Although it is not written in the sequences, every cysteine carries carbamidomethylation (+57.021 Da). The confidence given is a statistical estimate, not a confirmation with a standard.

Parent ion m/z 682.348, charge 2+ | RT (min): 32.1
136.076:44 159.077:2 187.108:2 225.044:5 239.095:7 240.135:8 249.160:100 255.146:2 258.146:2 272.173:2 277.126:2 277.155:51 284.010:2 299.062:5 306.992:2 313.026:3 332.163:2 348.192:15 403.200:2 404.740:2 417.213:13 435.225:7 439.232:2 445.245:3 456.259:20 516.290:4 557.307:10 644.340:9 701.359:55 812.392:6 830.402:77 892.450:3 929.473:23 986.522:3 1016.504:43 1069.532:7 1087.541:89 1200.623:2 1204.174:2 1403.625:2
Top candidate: YIASVQ(deam)GSTPSPR
Certainty: secure
Other candidates: n/a
Modifications: deamidation on Q6; Calculated mass: 1362.6779 Da; Intensity explained: 93%; Species: Homo sapiens; Observed mass: 1362.681 Da
Peak assignments:
136.076 44 Imm-Y
159.077 2 internal-AS
187.108 2 internal-SV
225.044 5 none
239.095 7 none
240.135 8 internal-ASV-H2O
249.160 100 a(2)
255.146 2 y(2)-NH3
258.146 2 internal-ASV
272.173 2 y(2)
277.126 2 none
277.155 51 b(2)
284.010 2 none
299.062 5 none
306.992 2 none
313.026 3 none
332.163 2 none
348.192 15 b(3)
403.200 2 none
404.740 2 none
417.213 13 b(4)-H2O
435.225 7 b(4)
439.232 2 y(4)-NH3
445.245 3 none
456.259 20 y(4)
516.290 4 none
557.307 10 y(5)
644.340 9 y(6)
701.359 55 y(7)
812.392 6 y(8)-H2O
830.402 77 y(8)
892.450 3 none
929.473 23 y(9)
986.522 3 none
1016.504 43 y(10)
1069.532 7 y(11)-H2O
1087.541 89 y(11)
1200.623 2 y(12)
1204.174 2 none
1403.625 2 none

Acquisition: The sample material stems from Homo sapiens. Proteolytic enzyme: trypsin. Frag. method: HCD.